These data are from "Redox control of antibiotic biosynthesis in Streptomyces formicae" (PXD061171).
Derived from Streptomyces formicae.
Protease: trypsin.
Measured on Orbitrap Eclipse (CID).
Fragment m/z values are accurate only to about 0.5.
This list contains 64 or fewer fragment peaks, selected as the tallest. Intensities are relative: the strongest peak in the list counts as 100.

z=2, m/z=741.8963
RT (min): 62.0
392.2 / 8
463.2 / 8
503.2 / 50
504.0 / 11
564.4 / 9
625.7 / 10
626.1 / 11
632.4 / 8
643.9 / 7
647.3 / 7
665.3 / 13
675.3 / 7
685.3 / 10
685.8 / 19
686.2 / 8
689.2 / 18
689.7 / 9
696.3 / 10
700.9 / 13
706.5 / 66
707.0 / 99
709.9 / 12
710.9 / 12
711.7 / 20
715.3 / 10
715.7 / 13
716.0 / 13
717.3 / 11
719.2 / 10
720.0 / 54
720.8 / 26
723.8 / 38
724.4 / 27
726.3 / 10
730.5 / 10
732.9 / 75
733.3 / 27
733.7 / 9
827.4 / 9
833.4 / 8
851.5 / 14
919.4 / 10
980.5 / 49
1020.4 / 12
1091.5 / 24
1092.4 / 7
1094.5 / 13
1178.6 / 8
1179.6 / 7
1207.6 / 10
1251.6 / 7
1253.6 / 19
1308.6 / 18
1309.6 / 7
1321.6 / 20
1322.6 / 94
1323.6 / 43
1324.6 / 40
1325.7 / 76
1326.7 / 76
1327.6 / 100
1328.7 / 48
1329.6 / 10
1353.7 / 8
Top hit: (tmtpro)-SATTWENITR
How sure: firm
Modifications: a TMTpro tag on the N-terminus; Formula: C58[13C]7H104N16[15N]2O21; Calculated mass: 1481.7799 Da; Bond coverage: 9 of 9; From protein: DUF218 domain-containing protein (KY5_0133c, A0A291Q0F4); Species: Streptomyces formicae; Observed mass: 1481.778 Da; Residues the ladder does not order: none
Fragment matches:
- y4, 503.2
- y5, 632.4
- y7, 919.4
- y8, 1020.4
- y9, 1091.5
- b1, 392.2
- b2, 463.2
- b3, 564.4
- b4, 665.3
- b5, 851.5
- b6, 980.5
- b7, 1094.5
- b8, 1207.6
- b9, 1308.6
- b4-H2O, 647.3
- b5-H2O, 833.4
- parent-H2O++, 732.9
- y9 13C, 1092.4
- b9 13C, 1309.6